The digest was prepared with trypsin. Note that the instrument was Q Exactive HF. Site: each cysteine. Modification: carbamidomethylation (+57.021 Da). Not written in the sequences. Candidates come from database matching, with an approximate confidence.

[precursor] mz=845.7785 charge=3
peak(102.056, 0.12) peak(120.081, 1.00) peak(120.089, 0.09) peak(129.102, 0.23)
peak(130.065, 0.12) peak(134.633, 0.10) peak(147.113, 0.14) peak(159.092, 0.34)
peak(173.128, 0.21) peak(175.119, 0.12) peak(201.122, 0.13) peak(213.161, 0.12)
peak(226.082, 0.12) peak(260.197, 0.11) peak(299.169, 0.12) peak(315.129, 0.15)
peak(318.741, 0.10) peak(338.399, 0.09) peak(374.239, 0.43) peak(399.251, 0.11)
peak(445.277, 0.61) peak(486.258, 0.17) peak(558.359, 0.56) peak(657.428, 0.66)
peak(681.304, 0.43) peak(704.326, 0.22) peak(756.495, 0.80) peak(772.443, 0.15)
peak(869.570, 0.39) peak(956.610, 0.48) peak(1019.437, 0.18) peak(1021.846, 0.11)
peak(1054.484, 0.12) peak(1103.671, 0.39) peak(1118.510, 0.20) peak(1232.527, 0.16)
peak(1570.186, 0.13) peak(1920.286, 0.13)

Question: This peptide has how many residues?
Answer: 22 residues.

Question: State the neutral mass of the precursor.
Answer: With 1.00728 as the proton mass, (m/z − 1.00728) × 3 = 2534.314 Da.

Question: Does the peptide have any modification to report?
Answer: Yes - oxidation on M6.

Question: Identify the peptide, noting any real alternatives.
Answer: KEDIAM[+15.9949]WEVNEAFSLVVLANIK
ID confidence: 99%

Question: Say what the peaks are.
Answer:
* 102.06 = Imm-E
* 120.08 = Imm-F
* 129.10 = y1-H2O
* 147.11 = y1
* 159.09 = Imm-W
* 173.13 = int SL-CO
* 201.12 = int SL
* 213.16 = int LV
* 260.20 = y2
* 299.17 = int LAN
* 315.13 = int NEA
* 374.24 = y3
* 445.28 = y4
* 486.26 = b4
* 558.36 = y5
* 657.43 = y6
* 681.30 = b11++
* 704.33 = b6
* 756.50 = y7
* 869.57 = y8
* 956.61 = y9
* 1019.44 = b8
* 1103.67 = y10
* 1118.51 = b9

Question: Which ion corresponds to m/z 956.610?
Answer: m/z 956.610 is assigned as y9, that is, the last 9 residues (SLVVLANIK), charge 1+.

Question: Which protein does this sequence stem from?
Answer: Acetyl-CoA acetyltransferase, mitochondrial (ACAT1, P24752), residues 344 to 365.